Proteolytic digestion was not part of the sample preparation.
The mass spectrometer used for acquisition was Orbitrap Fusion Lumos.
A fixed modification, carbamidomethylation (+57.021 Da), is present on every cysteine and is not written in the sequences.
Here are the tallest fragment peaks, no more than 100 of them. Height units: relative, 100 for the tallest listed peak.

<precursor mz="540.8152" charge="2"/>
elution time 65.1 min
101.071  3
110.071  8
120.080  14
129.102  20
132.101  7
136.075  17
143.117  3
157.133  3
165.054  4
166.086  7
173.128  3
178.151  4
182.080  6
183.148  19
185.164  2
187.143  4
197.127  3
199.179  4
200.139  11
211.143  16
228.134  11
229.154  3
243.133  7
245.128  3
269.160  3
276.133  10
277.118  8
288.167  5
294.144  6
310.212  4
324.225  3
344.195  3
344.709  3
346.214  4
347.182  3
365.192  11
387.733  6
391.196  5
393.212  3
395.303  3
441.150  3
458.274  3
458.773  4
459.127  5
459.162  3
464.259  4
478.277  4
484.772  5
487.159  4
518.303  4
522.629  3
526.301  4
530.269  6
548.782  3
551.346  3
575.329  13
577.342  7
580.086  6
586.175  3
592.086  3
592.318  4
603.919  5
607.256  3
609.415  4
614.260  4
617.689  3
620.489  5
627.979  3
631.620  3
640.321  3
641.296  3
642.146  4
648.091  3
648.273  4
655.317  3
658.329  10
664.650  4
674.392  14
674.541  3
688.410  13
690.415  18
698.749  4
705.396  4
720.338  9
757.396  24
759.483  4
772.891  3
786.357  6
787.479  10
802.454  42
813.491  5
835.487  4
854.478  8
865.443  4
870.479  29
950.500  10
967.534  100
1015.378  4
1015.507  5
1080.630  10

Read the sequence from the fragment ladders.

Precursor m/z = 540.8152, charge = 2+, neutral mass = 1079.616 Da.

y ions in order from the C-terminus, measured from water plus a proton (19.018):
y1 166.086: +147.068 = F
y2 294.144: +128.058 = Q
y3 393.212: +99.068 = V
y4 530.269: +137.057 = H
y5 658.329: +128.060 = Q
y6 757.396: +99.067 = V
y7 870.479: +113.083 = L/I
y8 967.534: +97.055 = P
MH+ minus the last y ion: 113.09 = L/I

Reading the b ions from the N-terminus, with a proton (1.007) as the start:
b2 211.143: +210.136 = a gap, perhaps L/I + P
b3 324.225: +113.082 = L/I
b? 688.410: +364.185 = a gap that this step does not resolve
b? 787.479: +99.069 = V
Step from the last b ion to MH+ less water: 275.13 = a gap, perhaps F + Q, or K + M(+15.99)

The matched peptide is LPLVQHVQF, calculated mass 1079.613 Da. The ladders do not distinguish L from I.

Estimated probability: 99%
Ion assignments: y1 (166.086), y2 (294.144), y3 (393.212), y4 (530.269), y5 (658.329), y6 (757.396), y7 (870.479), y8 (967.534), b2 (211.143), b3 (324.225), b6 (688.410), b6^2+ (344.709), b7 (787.479), b8^2+ (458.274), y2-H2O (276.133), y2-NH3 (277.118), y5-NH3 (641.296), y8-NH3 (950.500), a2 (183.148), a7 (759.483), internal PLV (310.212), internal VQH (365.192), internal VQHV (464.259), internal LVQH (478.277), internal PLVQH (575.329), internal PLVQHV (674.392), immonium Q (101.071), immonium H (110.071), immonium F (120.080)